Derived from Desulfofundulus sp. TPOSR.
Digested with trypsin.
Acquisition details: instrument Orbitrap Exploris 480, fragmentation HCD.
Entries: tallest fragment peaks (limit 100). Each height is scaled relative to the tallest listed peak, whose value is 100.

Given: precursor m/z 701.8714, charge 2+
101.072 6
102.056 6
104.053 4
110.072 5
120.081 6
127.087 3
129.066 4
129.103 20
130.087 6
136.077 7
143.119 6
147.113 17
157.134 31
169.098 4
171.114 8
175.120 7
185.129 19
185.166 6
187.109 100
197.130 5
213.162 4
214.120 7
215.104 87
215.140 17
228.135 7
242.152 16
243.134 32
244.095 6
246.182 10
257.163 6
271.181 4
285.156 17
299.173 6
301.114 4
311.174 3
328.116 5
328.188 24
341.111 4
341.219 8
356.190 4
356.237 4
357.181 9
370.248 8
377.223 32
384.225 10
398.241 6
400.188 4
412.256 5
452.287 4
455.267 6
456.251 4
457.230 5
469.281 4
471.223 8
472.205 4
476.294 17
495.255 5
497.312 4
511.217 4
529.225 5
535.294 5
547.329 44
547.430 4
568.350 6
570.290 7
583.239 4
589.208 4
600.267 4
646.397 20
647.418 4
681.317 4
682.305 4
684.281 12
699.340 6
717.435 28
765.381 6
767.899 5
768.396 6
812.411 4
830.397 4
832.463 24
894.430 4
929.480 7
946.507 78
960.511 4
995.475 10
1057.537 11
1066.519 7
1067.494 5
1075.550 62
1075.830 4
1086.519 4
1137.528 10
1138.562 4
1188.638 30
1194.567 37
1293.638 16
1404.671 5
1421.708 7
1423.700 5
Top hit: DVLENDAVAVMVK
Confidence: 0.99
Alternative assignments: none
Modifications: none; Elemental formula: C60H103N15O21S; Precursor mass error: +7.8 ppm; Share of listed intensity explained: 61%; Bond coverage: 11 of 12; Order taken from the database: D1-V2
Ions assigned: 102.056 Imm-E; 104.053 Imm-M; 129.103 y1-H2O; 130.087 y1-NH3; 143.119 internal AV-CO; 147.113 y1; 171.114 internal AV; 185.166 internal VL-CO; 187.109 a2; 213.162 internal VL; 215.104 b2; 215.140 internal LE-CO; 243.134 internal LE; 244.095 internal EN; 246.182 y2; 301.114 internal NDA; 328.188 b3; 341.219 internal AVAV; 357.181 internal LEN; 377.223 y3; 456.251 internal VLEN; 457.230 b4; 472.205 internal LEND; 476.294 y4; 547.329 y5; 646.397 y6; 717.435 y7; 832.463 y8; 929.480 y9-NH3; 946.507 y9; 1057.537 y10-H2O; 1075.550 y10; 1188.638 y11
Likely also present: LAGGVAVIQVGAATETEMKEK, charge 3, m/z 701.38; its peaks: 185.129 b2; 242.152 b3; 299.173 b4; 398.241 b5; 469.281 b6; 535.294 y4; 568.350 b7; 765.381 y6; 894.430 y7; 995.475 y8; 1066.519 y9; 1194.567 y11; 1293.638 y12; 1421.708 y13